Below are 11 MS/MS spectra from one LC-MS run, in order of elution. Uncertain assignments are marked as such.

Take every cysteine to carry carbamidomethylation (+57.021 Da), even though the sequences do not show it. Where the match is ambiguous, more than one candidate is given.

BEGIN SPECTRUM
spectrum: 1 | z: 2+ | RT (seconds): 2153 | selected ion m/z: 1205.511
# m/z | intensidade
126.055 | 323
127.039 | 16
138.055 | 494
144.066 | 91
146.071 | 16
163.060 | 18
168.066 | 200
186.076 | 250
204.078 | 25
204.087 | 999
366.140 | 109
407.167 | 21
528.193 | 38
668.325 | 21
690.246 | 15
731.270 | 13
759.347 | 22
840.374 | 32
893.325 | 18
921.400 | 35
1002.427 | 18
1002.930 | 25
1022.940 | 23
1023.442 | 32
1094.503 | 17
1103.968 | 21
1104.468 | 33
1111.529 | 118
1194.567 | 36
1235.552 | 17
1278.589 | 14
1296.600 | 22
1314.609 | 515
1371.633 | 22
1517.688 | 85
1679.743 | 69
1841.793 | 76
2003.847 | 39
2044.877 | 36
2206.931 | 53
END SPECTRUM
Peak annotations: no assignments
Interpretation: no peptide assigned

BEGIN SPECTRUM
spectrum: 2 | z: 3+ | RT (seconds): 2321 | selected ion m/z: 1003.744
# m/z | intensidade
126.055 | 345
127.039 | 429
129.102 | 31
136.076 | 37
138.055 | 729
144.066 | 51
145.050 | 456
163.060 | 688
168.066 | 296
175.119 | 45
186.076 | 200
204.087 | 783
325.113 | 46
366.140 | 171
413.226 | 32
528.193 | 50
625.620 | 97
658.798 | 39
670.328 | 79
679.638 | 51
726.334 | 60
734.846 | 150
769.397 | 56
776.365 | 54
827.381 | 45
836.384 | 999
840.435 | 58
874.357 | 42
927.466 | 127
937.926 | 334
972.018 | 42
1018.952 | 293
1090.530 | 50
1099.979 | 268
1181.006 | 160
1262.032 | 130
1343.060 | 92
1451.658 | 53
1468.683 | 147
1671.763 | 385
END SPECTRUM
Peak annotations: 175.119: y_1 +R, 413.226: y_3 +TH, 670.328: y_5 +QE, 769.397: y_6 +V, 840.435: y_7 +A, 927.466: y_8 +S, 1090.530: y_9 +Y, 138.055: HexNAc fragment oxonium, 144.066: HexNAc fragment oxonium, 168.066: HexNAc-2H2O oxonium, 186.076: HexNAc-H2O oxonium, 204.087: HexNAc oxonium, 366.140: HexHexNAc oxonium, 528.193: Hex2HexNAc oxonium, 625.620: Y2^3+, 679.638: Y3^3+, 734.846: Y0^2+, 836.384: Y1^2+, 937.926: Y2^2+, 1018.952: Y3^2+, 1099.979: Y4^2+, 1181.006: Y5^2+, 1468.683: Y0, 1671.763: Y1, 136.076: imm. Y
Interpretation: YTN[Glycan:HexNAc2Hex7]YSAVQETHR
Estimated confidence: very likely, 90%

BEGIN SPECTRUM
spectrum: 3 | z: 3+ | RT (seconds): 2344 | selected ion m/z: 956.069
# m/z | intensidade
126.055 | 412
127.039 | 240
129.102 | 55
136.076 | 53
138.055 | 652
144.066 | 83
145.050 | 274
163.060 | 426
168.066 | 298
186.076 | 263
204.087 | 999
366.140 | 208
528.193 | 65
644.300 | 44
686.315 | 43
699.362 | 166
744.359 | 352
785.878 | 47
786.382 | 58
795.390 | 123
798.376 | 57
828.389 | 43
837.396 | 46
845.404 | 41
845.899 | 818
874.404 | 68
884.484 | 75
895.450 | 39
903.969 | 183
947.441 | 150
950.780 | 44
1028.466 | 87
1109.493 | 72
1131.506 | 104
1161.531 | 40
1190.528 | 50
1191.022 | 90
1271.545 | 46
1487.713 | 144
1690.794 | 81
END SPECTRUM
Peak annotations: no assignments
Interpretation: unassigned

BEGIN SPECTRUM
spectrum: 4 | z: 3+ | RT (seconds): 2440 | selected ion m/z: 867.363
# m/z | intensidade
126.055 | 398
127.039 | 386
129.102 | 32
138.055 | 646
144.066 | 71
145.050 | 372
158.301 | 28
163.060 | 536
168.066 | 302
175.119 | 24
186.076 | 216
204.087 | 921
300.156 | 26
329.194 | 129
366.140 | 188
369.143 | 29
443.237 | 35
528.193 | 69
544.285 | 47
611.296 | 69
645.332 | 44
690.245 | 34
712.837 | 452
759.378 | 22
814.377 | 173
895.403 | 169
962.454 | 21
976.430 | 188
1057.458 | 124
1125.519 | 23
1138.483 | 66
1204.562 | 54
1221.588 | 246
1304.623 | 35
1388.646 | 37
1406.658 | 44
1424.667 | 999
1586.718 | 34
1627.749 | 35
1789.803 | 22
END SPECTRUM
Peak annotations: 175.119: y_1 +R, 329.194: y_3 +PG, 443.237: y_4 +N, 544.285: y_5 +T, 645.332: y_6 +T, 759.378: y_7 +N, 300.156: b_3 +LGE, 138.055: HexNAc fragment oxonium, 144.066: HexNAc fragment oxonium, 168.066: HexNAc-2H2O oxonium, 186.076: HexNAc-H2O oxonium, 204.087: HexNAc oxonium, 366.140: HexHexNAc oxonium, 528.193: Hex2HexNAc oxonium, 611.296: Y0^2+, 712.837: Y1^2+, 814.377: Y2^2+, 895.403: Y3^2+, 976.430: Y4^2+, 1057.458: Y5^2+, 1221.588: Y0, 1424.667: Y1, 1627.749: Y2, 1789.803: Y3
Interpretation: LGEYN[Glycan:HexNAc2Hex6]TTNPGR
Estimated confidence: very likely, 90%

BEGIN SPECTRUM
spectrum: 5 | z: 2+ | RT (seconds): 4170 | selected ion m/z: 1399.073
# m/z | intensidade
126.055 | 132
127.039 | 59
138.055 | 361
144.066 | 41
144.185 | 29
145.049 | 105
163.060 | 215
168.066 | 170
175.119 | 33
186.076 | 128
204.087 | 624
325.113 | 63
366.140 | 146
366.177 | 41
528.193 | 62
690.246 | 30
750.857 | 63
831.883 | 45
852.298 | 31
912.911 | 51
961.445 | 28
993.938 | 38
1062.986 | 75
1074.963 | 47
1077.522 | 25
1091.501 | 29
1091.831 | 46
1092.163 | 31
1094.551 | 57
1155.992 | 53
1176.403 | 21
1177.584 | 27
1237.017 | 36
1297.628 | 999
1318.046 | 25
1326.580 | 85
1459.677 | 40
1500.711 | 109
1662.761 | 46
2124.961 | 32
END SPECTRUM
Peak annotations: no assignments
Interpretation: no peptide assigned

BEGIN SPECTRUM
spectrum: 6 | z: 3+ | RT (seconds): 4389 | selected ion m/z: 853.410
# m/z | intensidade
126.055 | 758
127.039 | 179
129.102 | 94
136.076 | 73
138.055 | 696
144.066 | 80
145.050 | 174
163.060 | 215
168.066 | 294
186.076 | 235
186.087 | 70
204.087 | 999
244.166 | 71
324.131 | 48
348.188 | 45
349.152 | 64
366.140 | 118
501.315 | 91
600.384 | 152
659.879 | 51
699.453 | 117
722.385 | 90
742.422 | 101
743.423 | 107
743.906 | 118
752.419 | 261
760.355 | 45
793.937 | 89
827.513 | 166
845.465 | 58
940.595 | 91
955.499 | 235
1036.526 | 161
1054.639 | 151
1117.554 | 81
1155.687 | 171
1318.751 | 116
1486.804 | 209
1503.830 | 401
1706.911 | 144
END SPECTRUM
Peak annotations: 244.166: y_2 +PK, 501.315: y_4 +TR, 600.384: y_5 +V, 699.453: y_6 +V, 827.513: y_7 +Q, 940.595: y_8 +L, 1054.639: y_9 +N, 1155.687: y_10 +T, 1318.751: y_11 +Y, 659.879: y_11^2+, 186.087: b_2 +AN, 349.152: b_3 +Y, 129.102: y_1-H2O, 138.055: HexNAc fragment oxonium, 144.066: HexNAc fragment oxonium, 168.066: HexNAc-2H2O oxonium, 186.076: HexNAc-H2O oxonium, 204.087: HexNAc oxonium, 366.140: HexHexNAc oxonium, 752.419: Y0^2+, 955.499: Y2^2+, 1036.526: Y3^2+, 1117.554: Y4^2+, 1503.830: Y0, 1706.911: Y1, 136.076: imm. Y
Interpretation: AN[Glycan:HexNAc2Hex4]YTNLQVVTRPK
Estimated confidence: very likely, 90%

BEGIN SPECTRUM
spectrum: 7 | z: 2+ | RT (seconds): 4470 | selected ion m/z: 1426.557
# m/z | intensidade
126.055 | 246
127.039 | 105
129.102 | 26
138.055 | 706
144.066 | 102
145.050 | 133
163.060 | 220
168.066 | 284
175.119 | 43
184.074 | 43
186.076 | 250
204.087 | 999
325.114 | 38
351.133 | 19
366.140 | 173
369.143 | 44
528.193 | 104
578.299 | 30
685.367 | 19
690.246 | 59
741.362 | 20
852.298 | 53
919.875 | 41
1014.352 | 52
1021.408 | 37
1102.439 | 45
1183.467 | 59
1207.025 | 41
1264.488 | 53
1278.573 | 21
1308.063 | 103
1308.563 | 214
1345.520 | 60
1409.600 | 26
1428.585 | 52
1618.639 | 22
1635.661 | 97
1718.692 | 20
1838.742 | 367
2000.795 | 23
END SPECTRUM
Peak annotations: no assignments
Interpretation: no reliable match

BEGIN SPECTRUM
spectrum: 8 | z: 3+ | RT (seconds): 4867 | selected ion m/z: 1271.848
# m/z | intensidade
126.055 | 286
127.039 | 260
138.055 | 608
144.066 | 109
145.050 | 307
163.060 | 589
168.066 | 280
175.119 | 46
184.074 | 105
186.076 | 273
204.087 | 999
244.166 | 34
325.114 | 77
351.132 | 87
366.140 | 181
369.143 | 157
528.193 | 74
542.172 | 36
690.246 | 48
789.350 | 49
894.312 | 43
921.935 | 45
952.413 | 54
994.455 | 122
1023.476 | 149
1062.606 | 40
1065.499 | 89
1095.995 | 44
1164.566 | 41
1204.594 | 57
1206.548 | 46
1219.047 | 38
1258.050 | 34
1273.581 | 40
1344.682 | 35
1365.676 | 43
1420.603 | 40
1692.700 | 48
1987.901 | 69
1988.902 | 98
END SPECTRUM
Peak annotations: 175.119: y_1 +R, 789.350: y_6, 952.413: y_7 +Y, 1065.499: y_8 +L, 1164.566: y_9 +V, 1206.548: b_11-H2O, 138.055: HexNAc fragment oxonium, 144.066: HexNAc fragment oxonium, 168.066: HexNAc-2H2O oxonium, 186.076: HexNAc-H2O oxonium, 204.087: HexNAc oxonium, 366.140: HexHexNAc oxonium, 528.193: Hex2HexNAc oxonium, 994.455: Y1^2+, 1095.995: Y2^2+, 1258.050: Y4^2+, 1987.901: Y1, 1988.902: Y1 isotope
Interpretation: AN[Glycan:HexNAc2Hex10]YSNAVLYNNEEQR at M+2
Estimated confidence: very likely, 90%

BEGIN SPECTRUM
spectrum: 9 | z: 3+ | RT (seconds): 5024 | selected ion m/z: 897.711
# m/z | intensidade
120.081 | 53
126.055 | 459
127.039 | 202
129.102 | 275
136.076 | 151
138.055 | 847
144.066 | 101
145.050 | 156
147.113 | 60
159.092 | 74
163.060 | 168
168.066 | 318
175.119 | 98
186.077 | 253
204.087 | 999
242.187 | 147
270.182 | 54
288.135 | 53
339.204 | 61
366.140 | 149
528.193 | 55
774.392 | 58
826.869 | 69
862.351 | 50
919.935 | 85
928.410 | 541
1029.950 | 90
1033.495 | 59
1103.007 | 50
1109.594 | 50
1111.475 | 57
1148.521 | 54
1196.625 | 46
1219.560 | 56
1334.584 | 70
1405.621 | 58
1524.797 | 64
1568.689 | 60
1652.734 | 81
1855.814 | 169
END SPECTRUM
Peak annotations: no assignments
Interpretation: no reliable match

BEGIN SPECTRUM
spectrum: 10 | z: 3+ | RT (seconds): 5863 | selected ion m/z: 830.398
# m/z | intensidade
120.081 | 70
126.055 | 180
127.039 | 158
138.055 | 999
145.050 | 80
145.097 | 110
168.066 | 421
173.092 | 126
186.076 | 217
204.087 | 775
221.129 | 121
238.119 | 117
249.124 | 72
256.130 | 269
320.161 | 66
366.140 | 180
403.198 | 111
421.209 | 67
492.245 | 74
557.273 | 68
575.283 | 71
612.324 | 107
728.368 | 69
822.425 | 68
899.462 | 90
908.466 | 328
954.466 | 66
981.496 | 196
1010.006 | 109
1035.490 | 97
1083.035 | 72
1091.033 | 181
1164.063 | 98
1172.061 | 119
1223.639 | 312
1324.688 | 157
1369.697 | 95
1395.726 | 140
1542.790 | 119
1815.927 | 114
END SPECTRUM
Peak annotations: 173.092: b_2 +AT, 421.209: b_4 +TF, 492.245: b_5 +A, 1324.688: b_13, 256.130: b_3-H2O, 403.198: b_4-H2O, 575.283: b_6-H2O, 145.097: a_2, 138.055: HexNAc fragment oxonium, 168.066: HexNAc-2H2O oxonium, 186.076: HexNAc-H2O oxonium, 204.087: HexNAc oxonium, 366.140: HexHexNAc oxonium, 908.466: Y1^2+, 981.496: Y1+Fuc^2+, 1010.006: Y2^2+, 1083.035: Y2+Fuc^2+, 1091.033: Y3^2+, 1172.061: Y4^2+, 1815.927: Y1, 221.129: int. TF-CO, 249.124: int. TF, 320.161: int. TFA, 120.081: imm. F
Interpretation: ATTFATPDAIVHVN[Glycan:HexNAc2Hex2Fuc1]R
Estimated confidence: very likely, 90%

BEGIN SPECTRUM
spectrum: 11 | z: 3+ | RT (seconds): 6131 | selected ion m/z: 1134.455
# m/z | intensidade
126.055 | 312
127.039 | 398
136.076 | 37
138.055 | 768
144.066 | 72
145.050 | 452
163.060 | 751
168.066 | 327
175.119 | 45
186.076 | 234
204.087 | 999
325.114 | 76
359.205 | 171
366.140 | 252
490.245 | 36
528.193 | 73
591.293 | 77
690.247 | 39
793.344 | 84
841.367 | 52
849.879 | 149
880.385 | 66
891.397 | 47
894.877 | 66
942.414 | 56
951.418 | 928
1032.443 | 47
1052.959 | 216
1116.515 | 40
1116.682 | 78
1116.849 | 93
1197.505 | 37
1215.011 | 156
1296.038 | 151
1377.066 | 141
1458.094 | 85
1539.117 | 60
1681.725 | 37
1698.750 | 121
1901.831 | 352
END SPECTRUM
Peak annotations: 175.119: y_1 +R, 359.205: y_3 +PS, 490.245: y_4 +M, 591.293: y_5 +T, 880.385: y_8 +SSD, 138.055: HexNAc fragment oxonium, 144.066: HexNAc fragment oxonium, 168.066: HexNAc-2H2O oxonium, 186.076: HexNAc-H2O oxonium, 204.087: HexNAc oxonium, 366.140: HexHexNAc oxonium, 528.193: Hex2HexNAc oxonium, 849.879: Y0^2+, 951.418: Y1^2+, 1052.959: Y2^2+, 1215.011: Y4^2+, 1296.038: Y5^2+, 1698.750: Y0, 1901.831: Y1
Interpretation: IPTDMFN[Glycan:HexNAc2Hex8]SSDTMPSR
Estimated confidence: very likely, 90%

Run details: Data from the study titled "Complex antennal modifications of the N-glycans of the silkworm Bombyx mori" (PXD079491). The sample comes from Bombyx mori. The study characterises the N-glycome and N-glycoproteome of the silkworm Bombyx mori larvae and pupae, including virus-susceptible and virus-resistant strains, and finds glucuronylated and phosphorylcholine-modified glycans. The deposited run is a HILIC-enriched tryptic glycopeptide sample used to identify which proteins carry these glycans. Sample conditions: extract: HILIC glycopeptide enrichment, trypsin in-solution digest. Protein digestion was performed with trypsin. Measured on Q Exactive HF (HCD).